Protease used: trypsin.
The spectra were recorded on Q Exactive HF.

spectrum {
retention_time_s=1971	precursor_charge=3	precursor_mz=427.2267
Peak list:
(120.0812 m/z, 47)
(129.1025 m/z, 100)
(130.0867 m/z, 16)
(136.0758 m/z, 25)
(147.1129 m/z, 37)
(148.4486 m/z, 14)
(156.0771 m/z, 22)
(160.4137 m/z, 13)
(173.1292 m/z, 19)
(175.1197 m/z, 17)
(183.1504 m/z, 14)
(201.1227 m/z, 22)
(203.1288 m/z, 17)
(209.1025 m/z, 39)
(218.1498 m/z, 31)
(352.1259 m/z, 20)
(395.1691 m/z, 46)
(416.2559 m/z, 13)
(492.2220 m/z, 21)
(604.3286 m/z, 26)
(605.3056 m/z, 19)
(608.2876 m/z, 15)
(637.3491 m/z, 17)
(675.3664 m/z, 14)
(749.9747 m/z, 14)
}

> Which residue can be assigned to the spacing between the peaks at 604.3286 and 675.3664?
Between the peaks lies a gap of 71.0378, matching alanine (A), for which the residue mass is 71.0371.

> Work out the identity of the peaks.
147.1129 = y1 +K, 218.1498 = y2 +A, 604.3286 = y6, 675.3664 = y7 +A, 209.1025 = b2 +AH, 395.1691 = b4 +EG, 492.2220 = b5 +P, 605.3056 = b6 +I, 129.1025 = y1-H2O, 130.0867 = y1-NH3, 201.1227 = y2-NH3

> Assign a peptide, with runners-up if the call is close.
AHEGPIAGSLEAK
ID confidence: 0.99